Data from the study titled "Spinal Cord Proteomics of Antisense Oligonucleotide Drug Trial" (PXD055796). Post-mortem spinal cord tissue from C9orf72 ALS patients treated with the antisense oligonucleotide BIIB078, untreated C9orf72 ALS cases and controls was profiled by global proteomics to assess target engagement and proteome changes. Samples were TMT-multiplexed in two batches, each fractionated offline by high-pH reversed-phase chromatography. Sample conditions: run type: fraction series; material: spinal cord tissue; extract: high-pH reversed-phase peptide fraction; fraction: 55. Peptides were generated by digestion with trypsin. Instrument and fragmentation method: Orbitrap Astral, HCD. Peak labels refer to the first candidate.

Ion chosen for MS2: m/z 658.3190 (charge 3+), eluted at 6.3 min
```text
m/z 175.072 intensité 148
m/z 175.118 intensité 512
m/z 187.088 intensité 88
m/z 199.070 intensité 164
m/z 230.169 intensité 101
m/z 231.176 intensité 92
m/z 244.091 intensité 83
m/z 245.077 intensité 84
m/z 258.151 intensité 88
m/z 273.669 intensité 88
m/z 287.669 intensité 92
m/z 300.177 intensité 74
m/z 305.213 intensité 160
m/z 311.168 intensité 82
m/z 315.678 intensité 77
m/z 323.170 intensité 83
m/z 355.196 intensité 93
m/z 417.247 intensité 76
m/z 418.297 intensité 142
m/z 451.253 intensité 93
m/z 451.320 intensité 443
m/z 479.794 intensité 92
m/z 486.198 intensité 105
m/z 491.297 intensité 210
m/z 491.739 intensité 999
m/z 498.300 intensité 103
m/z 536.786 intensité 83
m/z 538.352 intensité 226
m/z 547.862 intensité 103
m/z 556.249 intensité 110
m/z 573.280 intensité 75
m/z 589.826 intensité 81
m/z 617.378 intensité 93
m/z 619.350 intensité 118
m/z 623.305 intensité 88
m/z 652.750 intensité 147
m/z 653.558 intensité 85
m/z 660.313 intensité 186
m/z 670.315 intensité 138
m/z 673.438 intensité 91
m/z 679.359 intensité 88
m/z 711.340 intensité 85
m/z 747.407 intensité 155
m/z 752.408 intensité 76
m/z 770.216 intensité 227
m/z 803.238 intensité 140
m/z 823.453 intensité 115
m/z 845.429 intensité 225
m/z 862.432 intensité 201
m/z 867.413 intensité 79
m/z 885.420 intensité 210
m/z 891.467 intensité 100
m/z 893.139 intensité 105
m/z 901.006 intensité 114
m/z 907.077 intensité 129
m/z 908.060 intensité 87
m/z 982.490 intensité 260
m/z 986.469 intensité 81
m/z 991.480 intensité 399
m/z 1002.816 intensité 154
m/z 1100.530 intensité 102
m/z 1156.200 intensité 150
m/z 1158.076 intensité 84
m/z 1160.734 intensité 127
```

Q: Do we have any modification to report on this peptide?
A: Yes. Present: a TMTpro tag on the N-terminus.

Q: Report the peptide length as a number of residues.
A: It has 13 residues.

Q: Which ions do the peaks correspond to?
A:
- 175.118: y1
- 573.280: y4
- 660.313: y5
- 885.420: y7
- 982.490: y8
- 491.739: y8 2+
- 491.297: b1
- 619.350: b2
- 747.407: b3
- 862.432: b4
- 991.480: b5
- 556.249: y4-NH3
- 867.413: y7-H2O
- 323.170: internal-PPQ
- 486.198: internal-SPWD
- 305.213: whole tag

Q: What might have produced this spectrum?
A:
1) (+304.21)-WQQDEPPQSPWDR (prob. 99%)

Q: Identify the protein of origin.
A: Apolipoprotein A-I (APOA1, P02647), residues 22 to 34.

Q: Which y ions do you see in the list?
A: y1, y4, y5, y7 and y8.

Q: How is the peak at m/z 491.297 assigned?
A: m/z: 491.297 | Ion: b1 | Description: the first residue (W), charge 1+